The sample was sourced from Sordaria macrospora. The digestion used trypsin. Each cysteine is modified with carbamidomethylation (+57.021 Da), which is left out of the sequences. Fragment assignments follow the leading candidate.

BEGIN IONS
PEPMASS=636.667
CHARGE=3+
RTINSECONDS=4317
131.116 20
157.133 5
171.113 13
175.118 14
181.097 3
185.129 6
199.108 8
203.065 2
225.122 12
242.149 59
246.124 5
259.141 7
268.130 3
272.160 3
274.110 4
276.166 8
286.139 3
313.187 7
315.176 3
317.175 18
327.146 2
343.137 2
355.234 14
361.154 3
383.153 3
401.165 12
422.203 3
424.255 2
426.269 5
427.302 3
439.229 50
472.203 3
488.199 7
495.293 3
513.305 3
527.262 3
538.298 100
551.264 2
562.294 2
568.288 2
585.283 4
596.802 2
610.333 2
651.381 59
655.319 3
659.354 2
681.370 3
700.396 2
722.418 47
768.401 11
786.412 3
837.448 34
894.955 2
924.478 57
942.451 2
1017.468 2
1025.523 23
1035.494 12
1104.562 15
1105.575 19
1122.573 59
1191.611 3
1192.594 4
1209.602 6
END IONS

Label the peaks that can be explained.
| m/z | ion |
|---|---|
| 538.298 | y4 |
| 651.381 | y5 |
| 242.149 | b2 |
| 1122.573 | y10 |
| 924.478 | y8 |
| 439.229 | y3 |
| 722.418 | y6 |
| 837.448 | y7 |
| 1025.523 | y9 |
| 1104.562 | y10-H2O |
| 355.234 | b3 |
| 175.118 | y1 |
| 171.113 | internal PT-CO |
| 225.122 | b2-NH3 |
| 401.165 | internal PTSD |
| 768.401 | b7-H2O |
| 276.166 | y2 |
| 199.108 | internal PT |
| 313.187 | internal QLA |
| 259.141 | y2-NH3 |
| 185.129 | internal LA |
| 1209.602 | y11 |
| 157.133 | internal LA-CO |
| 426.269 | b4 |
| 585.283 | internal PTSDAI |
| 272.160 | internal LAS |
| 681.370 | b6-H2O |
| 286.139 | internal SPT |
| 181.097 | internal PT-H2O |
| 422.203 | y3-NH3 |
| 513.305 | b5 |
| 268.130 | internal SPT-H2O |
| 495.293 | b5-H2O |
| 786.412 | b7 |
| 472.203 | internal PTSDA |
| 203.065 | internal SD |

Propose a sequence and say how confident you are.
LQLASWSPTSDAIVYTR, probability 99%

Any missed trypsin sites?
None present.

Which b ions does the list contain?
b2, b3, b4, b5 and b7.